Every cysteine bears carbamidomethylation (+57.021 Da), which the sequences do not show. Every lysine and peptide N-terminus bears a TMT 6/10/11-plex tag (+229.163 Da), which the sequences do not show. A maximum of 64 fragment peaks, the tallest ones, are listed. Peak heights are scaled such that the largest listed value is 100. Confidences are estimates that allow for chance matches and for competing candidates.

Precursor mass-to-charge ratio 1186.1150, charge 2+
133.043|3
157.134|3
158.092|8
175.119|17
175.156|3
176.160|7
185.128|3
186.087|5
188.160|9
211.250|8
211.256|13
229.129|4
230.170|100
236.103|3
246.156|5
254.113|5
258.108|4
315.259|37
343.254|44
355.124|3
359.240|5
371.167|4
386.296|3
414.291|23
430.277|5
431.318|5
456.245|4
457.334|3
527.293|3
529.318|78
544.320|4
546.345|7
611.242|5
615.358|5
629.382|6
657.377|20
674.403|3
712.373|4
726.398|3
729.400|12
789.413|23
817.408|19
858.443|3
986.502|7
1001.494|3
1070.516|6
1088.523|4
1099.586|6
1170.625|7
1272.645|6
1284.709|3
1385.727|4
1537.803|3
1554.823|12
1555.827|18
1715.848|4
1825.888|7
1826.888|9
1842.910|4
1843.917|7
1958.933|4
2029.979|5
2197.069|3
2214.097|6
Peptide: IADQCPSSLAIQENANALAR (prob. 0.99)
PTMs: only the fixed ones | Formula: C96[13C]4H168N29[15N]O34S | Calculated mass: 2370.2164 Da | Cleavages seen: 18 of 19 | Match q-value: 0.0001 | Measured neutral mass: 2370.215 Da
Fragment matches:
133.043,imm(C(cam))
157.134,internal-LA-CO
158.092,y1-NH3
175.119,y1
185.128,internal-LA
186.087,internal-NA
229.129,y2-NH3
230.170,intact tag
246.156,y2
258.108,internal-QE
315.259,a1
343.254,b1
359.240,y3
371.167,internal-NANA
386.296,a2
414.291,b2
430.277,y4
456.245,internal-PSSLA
527.293,y5-NH3
529.318,b3
544.320,y5
615.358,y6
629.382,a4
657.377,b4
712.373,y7-NH3
729.400,y7
789.413,a5
817.408,b5
858.443,y8
986.502,y9
1001.494,b7
1070.516,b8-H2O
1088.523,b8
1099.586,y10
1170.625,y11
1272.645,b10
1385.727,b11
1537.803,y15-NH3
1554.823,y15
1555.827,y15 isotope
1825.888,y17-NH3
1826.888,y17-NH3 isotope
1842.910,y17
1843.917,y17 isotope

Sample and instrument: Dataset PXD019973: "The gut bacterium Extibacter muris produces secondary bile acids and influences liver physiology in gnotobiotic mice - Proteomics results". The sample was obtained from Mus musculus. Conditions of this sample: material: liver. Cleaved with trypsin. Data acquired on Q Exactive HF.